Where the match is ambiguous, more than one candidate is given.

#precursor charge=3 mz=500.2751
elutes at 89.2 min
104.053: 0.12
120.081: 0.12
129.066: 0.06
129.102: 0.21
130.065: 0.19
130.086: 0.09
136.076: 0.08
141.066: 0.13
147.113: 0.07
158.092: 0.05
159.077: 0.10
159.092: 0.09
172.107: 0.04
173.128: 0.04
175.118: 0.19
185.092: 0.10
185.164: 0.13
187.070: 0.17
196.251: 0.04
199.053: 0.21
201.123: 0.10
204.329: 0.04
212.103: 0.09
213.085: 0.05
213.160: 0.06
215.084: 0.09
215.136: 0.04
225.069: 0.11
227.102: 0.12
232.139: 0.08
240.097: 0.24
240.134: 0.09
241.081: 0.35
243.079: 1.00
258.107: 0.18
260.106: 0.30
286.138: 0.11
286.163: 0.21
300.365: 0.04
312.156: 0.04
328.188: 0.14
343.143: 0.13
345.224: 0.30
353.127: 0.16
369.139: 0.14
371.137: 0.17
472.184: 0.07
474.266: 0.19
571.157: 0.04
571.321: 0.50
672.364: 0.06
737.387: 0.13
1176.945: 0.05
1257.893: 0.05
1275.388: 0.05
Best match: ADVLVDLTTPEIGR - 0.99
Modifications: none | Molecular formula: C65H111N17O23 | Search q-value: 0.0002 | Protein: 4-hydroxy-tetrahydrodipicolinate reductase (dapB, A0A0B6AVA7) | Taxon: Priestia megaterium | Measured neutral mass: 1497.803 Da | Order not shown by the fragments: A1-D2, L4-T8
Interpreted peaks: 158.092 [y1-NH3]; 159.077 [a2]; 175.118 [y1]; 187.070 [b2]; 232.139 [y2]; 286.138 [b3]; 286.163 [y5(2+)]; 328.188 [int DVL]; 345.224 [y3]; 474.266 [y4]; 571.321 [y5]; 672.364 [y6]

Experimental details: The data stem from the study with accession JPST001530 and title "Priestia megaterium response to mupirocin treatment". The sample was obtained from Priestia megaterium NBRC 15308 = ATCC 14581. Proteomic analysis of Priestia megaterium cells on a Q Exactive mass spectrometer. Recorded for this sample: strain: NBRC 15308 (ATCC 14581). Enzymatic digestion was performed using trypsin. The mass spectrometer was Q Exactive.